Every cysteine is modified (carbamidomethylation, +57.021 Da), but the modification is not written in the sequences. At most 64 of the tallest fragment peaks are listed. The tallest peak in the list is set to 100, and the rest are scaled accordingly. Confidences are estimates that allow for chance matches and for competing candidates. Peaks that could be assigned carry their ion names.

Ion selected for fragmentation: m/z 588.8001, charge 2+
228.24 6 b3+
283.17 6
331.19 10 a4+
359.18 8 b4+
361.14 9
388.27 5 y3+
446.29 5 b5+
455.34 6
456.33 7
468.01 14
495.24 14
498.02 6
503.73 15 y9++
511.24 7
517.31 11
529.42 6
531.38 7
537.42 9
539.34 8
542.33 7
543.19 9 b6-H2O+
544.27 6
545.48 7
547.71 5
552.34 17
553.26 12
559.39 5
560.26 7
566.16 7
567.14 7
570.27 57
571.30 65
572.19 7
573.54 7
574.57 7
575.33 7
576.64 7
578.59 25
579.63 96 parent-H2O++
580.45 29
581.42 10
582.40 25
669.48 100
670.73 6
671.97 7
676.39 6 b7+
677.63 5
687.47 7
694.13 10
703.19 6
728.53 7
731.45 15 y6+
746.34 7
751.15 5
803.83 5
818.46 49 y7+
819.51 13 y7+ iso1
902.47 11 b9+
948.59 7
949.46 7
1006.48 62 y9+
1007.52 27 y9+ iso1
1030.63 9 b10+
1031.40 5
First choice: AVGMSDDLIQK (secure, 99%)
PTMs: none | Elemental formula: C49H85N13O18S | Share of listed intensity explained: 36% | Bond coverage: 8 of 10 | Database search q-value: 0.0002 | From protein: Fatty acid-binding protein, liver (FABP1, F6UL59) | Location: 21-31 | Precursor neutral mass: 1175.586 Da | Order not fixed by the main ion series: A1-V2

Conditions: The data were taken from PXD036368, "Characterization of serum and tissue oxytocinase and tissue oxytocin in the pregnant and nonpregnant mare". Sample origin: Equus caballus. Enzyme used for proteolysis: trypsin. Instrument of acquisition: Orbitrap Fusion. Fragments were measured at unit resolution, so match them within 0.5 m/z.